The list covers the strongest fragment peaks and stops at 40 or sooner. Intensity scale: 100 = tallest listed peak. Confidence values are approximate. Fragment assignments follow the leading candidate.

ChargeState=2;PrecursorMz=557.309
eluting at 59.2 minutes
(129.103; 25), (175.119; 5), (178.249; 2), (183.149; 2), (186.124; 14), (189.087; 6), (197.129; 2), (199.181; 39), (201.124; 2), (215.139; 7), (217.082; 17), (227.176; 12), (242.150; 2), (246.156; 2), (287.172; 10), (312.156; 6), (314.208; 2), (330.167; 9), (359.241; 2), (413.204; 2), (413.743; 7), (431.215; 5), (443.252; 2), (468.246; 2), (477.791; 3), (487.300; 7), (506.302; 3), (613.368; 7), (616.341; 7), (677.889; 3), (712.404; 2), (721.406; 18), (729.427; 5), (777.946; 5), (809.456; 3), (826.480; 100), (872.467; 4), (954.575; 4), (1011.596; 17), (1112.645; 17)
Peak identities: none
Rank 1: unassigned

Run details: This one is from Moorella thermoacetica ATCC 39073. Recorded for this sample: strain: ATCC 39073. Protease used: trypsin. Instrument used: Orbitrap Fusion Lumos. Fragmentation used: HCD.